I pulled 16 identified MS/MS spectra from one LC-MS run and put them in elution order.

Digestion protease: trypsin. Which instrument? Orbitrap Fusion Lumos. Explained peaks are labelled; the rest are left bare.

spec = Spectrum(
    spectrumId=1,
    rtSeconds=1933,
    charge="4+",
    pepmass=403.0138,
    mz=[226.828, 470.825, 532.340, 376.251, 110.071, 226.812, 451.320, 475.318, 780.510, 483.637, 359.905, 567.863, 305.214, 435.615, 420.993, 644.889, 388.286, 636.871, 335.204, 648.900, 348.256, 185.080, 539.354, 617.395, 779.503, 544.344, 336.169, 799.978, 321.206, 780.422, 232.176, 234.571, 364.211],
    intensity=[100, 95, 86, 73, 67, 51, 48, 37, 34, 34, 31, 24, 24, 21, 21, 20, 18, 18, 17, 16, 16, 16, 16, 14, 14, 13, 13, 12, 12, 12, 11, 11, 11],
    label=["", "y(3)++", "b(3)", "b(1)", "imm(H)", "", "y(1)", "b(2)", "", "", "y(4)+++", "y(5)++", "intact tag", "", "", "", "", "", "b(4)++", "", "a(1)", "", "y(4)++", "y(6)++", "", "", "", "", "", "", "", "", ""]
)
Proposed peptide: [TMTpro]-AVGHGK[TMTpro]K[TMTpro] (prob. 99%)
PTMs: a TMTpro tag on the N-terminus, a TMTpro tag on K6 and a TMTpro tag on K7; Monoisotopic mass: 1608.0293 Da; Intensity explained: 54%

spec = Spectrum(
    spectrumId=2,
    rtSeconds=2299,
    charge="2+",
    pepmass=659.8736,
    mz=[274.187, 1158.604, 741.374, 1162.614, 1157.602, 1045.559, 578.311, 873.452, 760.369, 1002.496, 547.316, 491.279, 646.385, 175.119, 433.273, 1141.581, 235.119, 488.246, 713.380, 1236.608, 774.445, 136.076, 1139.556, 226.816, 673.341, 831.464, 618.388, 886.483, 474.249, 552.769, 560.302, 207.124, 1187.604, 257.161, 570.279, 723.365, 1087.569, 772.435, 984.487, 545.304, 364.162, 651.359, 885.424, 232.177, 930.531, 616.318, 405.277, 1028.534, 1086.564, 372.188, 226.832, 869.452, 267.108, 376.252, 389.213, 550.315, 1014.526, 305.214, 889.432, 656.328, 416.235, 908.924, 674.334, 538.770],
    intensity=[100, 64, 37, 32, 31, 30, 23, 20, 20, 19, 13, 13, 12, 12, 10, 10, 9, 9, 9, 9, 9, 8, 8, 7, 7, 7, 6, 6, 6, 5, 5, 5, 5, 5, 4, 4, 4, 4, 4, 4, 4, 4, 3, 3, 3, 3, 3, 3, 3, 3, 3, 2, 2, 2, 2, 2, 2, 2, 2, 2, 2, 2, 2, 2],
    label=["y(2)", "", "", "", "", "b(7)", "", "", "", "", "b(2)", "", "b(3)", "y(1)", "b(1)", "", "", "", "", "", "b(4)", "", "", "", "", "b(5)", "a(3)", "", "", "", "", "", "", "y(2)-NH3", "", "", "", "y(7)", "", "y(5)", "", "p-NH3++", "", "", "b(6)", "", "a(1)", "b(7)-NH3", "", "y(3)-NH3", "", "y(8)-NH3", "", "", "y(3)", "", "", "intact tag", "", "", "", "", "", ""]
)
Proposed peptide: [TMTpro]-QNVQGVDVR (prob. 99%)
PTMs: a TMTpro tag on the N-terminus; Monoisotopic mass: 1317.7326 Da; Intensity explained: 36%

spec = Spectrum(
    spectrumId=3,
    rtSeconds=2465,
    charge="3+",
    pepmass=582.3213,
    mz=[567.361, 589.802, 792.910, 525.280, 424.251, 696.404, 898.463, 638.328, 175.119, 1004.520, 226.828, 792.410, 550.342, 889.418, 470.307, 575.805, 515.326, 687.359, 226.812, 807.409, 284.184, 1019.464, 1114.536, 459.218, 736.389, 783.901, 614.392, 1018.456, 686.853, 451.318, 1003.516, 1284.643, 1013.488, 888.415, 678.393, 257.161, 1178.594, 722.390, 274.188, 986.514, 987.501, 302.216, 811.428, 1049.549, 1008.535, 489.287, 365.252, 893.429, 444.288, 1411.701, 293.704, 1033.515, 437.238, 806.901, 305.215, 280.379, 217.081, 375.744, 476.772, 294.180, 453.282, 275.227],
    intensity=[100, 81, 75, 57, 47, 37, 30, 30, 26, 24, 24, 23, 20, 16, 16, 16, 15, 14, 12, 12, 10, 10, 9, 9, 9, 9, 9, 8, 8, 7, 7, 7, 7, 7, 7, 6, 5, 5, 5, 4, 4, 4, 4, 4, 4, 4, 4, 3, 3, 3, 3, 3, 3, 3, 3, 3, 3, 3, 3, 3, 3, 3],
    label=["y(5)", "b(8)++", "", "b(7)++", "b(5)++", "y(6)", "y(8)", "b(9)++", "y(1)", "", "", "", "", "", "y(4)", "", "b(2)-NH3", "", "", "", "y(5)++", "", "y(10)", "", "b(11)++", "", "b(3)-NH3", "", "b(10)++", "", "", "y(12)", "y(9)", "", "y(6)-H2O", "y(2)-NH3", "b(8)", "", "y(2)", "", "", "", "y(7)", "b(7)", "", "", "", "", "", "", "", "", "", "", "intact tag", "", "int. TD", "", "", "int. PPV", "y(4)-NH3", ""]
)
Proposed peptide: [TMTpro]-RAVTDSDEPPVVR (prob. 99%)
PTMs: a TMTpro tag on the N-terminus; Monoisotopic mass: 1743.9440 Da; Intensity explained: 60%

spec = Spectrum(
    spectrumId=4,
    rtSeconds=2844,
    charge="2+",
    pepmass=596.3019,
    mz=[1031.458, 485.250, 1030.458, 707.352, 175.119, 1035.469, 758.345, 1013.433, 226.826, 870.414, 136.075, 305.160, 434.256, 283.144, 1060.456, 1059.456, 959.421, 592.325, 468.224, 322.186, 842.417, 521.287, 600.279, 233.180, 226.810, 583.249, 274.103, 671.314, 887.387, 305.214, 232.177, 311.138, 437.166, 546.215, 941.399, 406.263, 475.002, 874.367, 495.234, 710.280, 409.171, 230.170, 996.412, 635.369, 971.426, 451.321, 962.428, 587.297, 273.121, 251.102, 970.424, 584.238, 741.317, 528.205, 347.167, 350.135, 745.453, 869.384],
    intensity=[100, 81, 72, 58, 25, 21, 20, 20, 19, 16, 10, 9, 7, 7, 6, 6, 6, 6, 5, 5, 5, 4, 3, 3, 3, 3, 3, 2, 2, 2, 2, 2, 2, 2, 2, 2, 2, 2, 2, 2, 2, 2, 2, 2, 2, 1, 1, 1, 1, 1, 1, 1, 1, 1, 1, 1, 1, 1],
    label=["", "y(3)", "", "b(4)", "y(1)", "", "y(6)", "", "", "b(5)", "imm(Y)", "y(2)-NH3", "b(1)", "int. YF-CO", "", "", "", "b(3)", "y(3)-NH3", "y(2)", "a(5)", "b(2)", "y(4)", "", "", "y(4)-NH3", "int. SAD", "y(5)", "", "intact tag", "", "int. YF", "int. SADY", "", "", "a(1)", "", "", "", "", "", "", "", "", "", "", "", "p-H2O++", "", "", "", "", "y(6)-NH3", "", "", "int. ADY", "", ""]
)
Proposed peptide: [TMTpro]-ESADYFR (prob. 99%)
PTMs: a TMTpro tag on the N-terminus; Monoisotopic mass: 1190.5892 Da; Intensity explained: 49%

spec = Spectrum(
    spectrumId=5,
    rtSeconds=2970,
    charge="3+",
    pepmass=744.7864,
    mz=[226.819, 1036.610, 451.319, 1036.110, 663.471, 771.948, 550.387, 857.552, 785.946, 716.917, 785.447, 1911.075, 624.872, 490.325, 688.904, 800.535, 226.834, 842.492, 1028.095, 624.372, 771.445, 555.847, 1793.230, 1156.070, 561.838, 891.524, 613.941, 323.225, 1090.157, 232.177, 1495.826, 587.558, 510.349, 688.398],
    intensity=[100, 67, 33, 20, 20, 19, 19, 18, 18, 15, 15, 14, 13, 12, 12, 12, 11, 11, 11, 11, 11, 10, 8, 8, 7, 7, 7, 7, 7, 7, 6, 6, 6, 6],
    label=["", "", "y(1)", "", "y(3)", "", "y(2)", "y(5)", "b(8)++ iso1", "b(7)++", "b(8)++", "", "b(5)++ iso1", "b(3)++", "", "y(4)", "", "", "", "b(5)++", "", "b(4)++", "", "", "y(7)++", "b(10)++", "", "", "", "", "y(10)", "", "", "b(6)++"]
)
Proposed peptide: [TMTpro]-K[TMTpro]LEMHQGHLVK[TMTpro] (prob. 99%)
PTMs: a TMTpro tag on the N-terminus, a TMTpro tag on K1 and a TMTpro tag on K11; Monoisotopic mass: 2231.3394 Da; Intensity explained: 40%

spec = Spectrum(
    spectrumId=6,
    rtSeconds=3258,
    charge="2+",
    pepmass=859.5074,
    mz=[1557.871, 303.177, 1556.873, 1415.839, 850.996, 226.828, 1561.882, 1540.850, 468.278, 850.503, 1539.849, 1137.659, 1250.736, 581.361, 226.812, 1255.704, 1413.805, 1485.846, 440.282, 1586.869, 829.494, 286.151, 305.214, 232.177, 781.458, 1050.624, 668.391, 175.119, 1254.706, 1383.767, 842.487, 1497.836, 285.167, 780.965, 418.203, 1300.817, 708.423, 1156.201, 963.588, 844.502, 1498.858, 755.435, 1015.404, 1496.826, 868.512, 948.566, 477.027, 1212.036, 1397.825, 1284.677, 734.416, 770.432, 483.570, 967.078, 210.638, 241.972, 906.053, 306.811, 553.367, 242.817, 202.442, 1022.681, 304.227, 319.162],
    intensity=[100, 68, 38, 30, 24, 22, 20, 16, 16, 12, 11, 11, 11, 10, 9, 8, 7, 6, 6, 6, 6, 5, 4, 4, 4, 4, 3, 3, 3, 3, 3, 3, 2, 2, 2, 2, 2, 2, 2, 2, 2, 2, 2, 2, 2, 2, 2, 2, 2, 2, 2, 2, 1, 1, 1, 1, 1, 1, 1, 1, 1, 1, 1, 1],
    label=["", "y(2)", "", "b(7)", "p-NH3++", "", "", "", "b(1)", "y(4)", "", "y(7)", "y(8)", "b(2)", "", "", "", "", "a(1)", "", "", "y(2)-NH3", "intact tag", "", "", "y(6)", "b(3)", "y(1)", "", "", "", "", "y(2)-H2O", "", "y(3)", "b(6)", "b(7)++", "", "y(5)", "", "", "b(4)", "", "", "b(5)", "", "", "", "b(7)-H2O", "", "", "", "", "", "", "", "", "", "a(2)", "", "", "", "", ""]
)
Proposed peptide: [TMTpro]-YISSLK[TMTpro]DQR (prob. 99%)
PTMs: a TMTpro tag on the N-terminus and a TMTpro tag on K6; Monoisotopic mass: 1717.0020 Da; Intensity explained: 42%

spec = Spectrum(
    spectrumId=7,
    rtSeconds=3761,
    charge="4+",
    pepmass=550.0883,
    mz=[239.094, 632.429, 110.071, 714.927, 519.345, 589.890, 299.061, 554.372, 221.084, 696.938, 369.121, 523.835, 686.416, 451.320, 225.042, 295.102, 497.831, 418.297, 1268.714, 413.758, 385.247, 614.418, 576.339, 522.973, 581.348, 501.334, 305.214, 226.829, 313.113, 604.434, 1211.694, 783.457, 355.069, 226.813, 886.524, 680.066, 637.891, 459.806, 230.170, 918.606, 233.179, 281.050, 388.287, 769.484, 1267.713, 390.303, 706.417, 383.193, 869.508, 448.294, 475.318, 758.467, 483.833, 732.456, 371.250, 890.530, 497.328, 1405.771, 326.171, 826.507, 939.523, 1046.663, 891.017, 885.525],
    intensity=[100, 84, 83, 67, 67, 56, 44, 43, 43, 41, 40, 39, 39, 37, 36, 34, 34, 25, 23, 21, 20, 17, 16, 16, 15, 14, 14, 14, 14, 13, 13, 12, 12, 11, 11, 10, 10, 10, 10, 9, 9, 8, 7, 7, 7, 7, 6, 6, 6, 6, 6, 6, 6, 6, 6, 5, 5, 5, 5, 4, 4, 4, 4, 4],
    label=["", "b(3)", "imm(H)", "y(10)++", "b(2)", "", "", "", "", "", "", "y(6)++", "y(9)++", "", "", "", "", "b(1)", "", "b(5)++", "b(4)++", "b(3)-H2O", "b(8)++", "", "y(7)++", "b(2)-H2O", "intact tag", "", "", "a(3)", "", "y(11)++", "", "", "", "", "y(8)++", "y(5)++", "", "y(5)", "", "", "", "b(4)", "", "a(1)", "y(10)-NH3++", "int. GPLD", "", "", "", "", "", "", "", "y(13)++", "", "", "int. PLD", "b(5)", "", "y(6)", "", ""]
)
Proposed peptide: [TMTpro]-ITLHGPLDQPTLK[TMTpro]R (prob. 99%)
PTMs: a TMTpro tag on the N-terminus and a TMTpro tag on K13; Monoisotopic mass: 2196.3240 Da; Intensity explained: 46%

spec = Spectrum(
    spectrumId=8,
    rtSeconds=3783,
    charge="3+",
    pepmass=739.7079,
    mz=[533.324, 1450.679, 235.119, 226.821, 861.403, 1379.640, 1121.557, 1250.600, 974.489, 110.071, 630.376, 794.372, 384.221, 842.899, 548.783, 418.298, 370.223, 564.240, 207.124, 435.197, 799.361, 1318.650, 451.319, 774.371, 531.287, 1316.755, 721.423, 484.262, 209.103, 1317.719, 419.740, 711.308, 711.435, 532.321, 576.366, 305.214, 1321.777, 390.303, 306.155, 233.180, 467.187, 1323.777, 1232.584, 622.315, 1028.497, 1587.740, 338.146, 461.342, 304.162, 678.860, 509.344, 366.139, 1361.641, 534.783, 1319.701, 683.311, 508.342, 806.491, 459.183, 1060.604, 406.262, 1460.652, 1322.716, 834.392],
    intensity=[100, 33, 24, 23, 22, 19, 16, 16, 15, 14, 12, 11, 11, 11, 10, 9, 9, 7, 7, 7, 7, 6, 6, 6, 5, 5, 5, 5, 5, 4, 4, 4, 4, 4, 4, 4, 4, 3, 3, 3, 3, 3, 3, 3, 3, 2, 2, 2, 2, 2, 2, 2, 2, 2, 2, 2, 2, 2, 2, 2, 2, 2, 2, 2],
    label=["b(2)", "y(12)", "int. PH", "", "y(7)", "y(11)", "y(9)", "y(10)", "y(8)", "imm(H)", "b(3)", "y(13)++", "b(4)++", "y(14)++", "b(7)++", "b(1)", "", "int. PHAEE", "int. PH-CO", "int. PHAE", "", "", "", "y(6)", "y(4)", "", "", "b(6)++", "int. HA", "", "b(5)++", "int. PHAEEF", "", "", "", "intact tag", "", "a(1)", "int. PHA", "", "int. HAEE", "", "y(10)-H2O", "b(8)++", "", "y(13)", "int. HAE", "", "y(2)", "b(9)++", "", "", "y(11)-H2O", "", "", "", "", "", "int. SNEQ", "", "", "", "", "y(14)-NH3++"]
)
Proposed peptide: [TMTpro]-IDPHAEEFLSNEQVER (prob. 99%)
PTMs: a TMTpro tag on the N-terminus; Monoisotopic mass: 2216.1034 Da; Intensity explained: 78%

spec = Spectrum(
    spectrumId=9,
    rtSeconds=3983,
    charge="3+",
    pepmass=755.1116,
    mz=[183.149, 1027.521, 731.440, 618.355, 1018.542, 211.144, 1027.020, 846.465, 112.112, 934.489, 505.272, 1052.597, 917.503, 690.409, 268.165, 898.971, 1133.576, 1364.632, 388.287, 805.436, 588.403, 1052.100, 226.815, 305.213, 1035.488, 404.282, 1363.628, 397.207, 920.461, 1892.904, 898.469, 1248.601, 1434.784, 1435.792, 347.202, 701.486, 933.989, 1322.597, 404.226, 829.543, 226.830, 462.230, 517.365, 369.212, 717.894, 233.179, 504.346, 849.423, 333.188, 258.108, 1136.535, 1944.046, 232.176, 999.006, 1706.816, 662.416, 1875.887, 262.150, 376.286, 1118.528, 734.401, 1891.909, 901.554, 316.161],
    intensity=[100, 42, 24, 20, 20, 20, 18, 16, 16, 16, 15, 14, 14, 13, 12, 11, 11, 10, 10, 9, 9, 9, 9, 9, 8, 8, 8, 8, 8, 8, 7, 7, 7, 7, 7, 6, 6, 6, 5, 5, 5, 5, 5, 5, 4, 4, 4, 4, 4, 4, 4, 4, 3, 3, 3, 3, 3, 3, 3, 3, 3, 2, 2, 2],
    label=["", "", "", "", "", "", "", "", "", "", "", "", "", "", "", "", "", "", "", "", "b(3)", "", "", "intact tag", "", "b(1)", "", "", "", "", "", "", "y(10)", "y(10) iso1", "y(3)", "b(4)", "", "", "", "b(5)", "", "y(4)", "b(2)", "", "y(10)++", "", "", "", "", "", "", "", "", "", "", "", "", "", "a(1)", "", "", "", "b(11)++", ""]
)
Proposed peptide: [TMTpro]-VIALQPISQK[TMTpro]DDATR (prob. 90%)
PTMs: a TMTpro tag on the N-terminus and a TMTpro tag on K10; Monoisotopic mass: 2262.3193 Da; Intensity explained: 12%

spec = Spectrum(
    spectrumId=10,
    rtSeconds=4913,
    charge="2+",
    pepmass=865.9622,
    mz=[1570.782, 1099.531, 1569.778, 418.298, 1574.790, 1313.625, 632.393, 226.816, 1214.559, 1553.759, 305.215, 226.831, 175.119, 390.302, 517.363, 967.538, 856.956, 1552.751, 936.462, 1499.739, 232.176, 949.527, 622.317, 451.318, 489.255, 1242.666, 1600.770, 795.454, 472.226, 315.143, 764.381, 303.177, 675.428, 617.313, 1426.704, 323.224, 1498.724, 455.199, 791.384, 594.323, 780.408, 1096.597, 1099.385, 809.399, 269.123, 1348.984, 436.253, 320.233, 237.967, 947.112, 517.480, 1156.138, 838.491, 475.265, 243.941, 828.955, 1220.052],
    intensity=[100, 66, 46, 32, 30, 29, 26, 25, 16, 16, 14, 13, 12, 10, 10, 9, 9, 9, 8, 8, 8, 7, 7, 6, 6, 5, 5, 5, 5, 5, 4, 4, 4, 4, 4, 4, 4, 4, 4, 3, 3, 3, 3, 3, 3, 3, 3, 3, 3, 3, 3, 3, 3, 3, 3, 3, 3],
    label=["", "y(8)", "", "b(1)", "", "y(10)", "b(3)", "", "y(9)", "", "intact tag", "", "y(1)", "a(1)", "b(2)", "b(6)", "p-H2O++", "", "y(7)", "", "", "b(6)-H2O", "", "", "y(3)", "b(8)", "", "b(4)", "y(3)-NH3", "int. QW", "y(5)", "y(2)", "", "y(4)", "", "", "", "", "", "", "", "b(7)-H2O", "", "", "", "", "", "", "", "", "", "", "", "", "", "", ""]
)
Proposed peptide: [TMTpro]-LVDYATFQWQR (prob. 99%)
PTMs: a TMTpro tag on the N-terminus; Monoisotopic mass: 1729.9112 Da; Intensity explained: 46%

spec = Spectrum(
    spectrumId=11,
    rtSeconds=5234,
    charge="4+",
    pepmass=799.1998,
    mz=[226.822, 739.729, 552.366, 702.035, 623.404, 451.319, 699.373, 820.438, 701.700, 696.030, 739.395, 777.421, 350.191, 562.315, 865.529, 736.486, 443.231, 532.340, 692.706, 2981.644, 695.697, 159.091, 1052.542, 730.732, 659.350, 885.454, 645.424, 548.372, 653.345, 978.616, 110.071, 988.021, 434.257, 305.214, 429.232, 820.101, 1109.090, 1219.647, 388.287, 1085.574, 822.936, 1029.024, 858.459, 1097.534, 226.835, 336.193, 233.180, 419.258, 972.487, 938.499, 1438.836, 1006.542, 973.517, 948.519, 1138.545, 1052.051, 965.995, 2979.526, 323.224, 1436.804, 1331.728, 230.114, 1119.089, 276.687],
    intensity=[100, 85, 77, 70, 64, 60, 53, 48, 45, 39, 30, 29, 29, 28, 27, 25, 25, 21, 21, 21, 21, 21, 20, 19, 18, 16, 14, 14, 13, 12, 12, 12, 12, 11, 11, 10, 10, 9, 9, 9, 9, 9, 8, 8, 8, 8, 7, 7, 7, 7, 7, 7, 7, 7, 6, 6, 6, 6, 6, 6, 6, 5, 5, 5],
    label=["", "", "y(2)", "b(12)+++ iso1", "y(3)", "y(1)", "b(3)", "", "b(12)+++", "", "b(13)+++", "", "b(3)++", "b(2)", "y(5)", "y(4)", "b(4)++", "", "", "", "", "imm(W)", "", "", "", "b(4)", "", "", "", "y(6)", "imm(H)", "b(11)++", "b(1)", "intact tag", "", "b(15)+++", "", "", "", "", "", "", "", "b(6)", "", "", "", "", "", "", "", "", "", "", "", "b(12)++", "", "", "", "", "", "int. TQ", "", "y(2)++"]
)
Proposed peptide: [TMTpro]-EQHWPDK[TMTpro]TGWTQLIELATK[TMTpro] (prob. 99%)
PTMs: a TMTpro tag on the N-terminus, a TMTpro tag on K7 and a TMTpro tag on K19; Monoisotopic mass: 3192.7753 Da; Intensity explained: 50%

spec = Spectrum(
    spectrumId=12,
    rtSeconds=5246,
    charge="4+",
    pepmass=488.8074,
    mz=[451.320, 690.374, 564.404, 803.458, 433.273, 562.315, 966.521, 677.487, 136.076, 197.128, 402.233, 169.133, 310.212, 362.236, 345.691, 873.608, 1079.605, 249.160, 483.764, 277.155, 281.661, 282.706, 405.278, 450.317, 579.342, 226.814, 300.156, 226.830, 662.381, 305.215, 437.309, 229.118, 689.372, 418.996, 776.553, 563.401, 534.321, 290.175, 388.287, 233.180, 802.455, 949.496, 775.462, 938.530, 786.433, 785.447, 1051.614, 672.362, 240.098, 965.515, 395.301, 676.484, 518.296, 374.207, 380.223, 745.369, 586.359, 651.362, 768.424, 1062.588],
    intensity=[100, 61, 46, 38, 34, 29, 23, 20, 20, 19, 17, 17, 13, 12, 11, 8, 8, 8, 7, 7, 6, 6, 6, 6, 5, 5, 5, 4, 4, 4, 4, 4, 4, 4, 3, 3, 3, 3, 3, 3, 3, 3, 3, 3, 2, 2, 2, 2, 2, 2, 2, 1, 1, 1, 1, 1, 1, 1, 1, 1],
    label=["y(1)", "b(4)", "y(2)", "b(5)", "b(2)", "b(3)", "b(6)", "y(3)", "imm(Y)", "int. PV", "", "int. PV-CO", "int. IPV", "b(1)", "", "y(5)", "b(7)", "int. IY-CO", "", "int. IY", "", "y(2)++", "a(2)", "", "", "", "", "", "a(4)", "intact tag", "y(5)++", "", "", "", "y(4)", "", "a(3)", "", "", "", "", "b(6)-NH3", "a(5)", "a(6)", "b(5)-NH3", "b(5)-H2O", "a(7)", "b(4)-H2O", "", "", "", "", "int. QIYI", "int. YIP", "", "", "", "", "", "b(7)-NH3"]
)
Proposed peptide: [TMTpro]-GAEQIYIPVLIK[TMTpro] (prob. 99%)
PTMs: a TMTpro tag on the N-terminus and a TMTpro tag on K12; Monoisotopic mass: 1951.2003 Da; Intensity explained: 83%

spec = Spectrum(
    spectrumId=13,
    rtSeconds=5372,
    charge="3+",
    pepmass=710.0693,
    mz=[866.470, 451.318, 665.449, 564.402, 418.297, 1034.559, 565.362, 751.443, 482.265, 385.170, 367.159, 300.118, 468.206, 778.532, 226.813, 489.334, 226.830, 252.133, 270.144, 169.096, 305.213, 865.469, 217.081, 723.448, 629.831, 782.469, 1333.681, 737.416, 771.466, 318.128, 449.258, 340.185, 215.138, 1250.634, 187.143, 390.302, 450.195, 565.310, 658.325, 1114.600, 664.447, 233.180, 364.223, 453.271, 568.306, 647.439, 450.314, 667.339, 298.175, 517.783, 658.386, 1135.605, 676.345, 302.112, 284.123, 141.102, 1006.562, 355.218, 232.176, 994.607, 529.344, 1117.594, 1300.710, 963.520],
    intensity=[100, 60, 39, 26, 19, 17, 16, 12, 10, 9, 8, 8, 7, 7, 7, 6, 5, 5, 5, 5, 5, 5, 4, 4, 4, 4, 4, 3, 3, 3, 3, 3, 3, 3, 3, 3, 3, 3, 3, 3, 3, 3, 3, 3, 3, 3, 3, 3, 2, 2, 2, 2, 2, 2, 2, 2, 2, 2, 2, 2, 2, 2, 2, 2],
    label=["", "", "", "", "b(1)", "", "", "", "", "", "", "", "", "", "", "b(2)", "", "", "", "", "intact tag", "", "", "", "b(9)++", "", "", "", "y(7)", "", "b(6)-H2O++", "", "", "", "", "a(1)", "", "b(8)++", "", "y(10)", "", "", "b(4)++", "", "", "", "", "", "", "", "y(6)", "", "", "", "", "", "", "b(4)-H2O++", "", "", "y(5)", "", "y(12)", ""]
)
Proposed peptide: [TMTpro]-LAHTTSVDEVLELLAGR (prob. 90%)
PTMs: a TMTpro tag on the N-terminus; Monoisotopic mass: 2127.1860 Da; Intensity explained: 12%

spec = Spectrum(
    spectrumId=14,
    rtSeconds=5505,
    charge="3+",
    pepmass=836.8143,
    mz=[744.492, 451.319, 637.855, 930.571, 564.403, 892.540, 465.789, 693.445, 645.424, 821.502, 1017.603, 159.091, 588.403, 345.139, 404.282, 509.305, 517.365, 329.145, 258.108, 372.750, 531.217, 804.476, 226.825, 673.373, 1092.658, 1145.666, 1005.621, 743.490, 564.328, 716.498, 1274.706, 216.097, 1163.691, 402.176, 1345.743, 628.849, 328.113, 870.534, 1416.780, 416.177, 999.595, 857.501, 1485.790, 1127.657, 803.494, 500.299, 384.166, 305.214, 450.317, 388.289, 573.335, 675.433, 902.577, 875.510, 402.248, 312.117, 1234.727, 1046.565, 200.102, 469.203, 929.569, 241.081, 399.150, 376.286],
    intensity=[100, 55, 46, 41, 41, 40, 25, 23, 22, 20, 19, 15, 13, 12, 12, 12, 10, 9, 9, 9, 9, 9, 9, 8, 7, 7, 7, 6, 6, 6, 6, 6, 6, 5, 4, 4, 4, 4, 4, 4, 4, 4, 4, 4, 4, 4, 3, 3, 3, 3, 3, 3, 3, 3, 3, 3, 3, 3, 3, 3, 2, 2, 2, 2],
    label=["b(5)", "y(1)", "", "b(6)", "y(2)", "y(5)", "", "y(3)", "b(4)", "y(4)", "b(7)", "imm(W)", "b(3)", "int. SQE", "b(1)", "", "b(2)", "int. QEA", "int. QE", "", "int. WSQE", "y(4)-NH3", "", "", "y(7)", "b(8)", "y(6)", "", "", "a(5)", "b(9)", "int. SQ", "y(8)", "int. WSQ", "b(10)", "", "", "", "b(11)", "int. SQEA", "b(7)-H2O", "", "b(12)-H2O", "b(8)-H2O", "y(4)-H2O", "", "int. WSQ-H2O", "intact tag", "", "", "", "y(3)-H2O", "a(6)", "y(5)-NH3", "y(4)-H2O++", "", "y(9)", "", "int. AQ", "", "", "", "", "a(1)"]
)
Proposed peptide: [TMTpro]-VLAGVWSQEAASIAQEIK[TMTpro] (prob. 99%)
PTMs: a TMTpro tag on the N-terminus and a TMTpro tag on K18; Monoisotopic mass: 2507.4245 Da; Intensity explained: 77%

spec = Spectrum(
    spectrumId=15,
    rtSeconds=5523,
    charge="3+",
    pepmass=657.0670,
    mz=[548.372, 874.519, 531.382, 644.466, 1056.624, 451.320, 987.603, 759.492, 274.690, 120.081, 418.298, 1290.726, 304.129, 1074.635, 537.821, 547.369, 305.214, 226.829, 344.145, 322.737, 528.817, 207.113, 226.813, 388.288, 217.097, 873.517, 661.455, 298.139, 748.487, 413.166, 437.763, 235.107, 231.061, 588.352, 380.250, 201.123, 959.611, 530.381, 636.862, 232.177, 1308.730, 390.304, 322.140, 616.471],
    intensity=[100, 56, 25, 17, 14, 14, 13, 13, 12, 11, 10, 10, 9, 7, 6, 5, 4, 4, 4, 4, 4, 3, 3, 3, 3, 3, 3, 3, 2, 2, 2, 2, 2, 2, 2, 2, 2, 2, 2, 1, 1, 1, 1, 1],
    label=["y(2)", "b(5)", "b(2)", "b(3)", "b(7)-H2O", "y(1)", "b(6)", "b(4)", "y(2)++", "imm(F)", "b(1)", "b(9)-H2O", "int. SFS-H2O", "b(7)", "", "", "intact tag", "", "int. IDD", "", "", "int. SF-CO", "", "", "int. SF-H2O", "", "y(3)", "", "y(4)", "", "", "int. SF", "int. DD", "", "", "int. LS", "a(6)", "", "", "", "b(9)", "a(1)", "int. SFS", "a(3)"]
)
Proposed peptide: [TMTpro]-LLIDDLSFSIPK[TMTpro] (prob. 99%)
PTMs: a TMTpro tag on the N-terminus and a TMTpro tag on K12; Monoisotopic mass: 1968.1793 Da; Intensity explained: 88%

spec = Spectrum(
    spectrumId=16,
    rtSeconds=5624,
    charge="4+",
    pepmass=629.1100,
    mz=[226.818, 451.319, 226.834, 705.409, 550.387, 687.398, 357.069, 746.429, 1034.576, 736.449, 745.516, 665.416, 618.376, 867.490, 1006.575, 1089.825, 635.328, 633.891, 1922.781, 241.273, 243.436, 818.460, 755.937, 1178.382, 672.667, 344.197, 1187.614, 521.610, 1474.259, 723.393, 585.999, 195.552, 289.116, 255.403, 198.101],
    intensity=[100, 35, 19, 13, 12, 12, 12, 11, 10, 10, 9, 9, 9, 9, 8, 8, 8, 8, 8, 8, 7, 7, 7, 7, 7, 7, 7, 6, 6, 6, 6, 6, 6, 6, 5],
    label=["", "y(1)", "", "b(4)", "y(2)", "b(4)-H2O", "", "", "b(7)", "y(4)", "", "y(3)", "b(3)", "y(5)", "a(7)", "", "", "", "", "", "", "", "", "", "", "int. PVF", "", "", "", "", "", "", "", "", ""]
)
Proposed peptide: [TMTpro]-LAESLSEIGVPVFMADVK[TMTpro] (prob. 90%)
PTMs: a TMTpro tag on the N-terminus and a TMTpro tag on K18; Monoisotopic mass: 2512.4108 Da; Intensity explained: 32%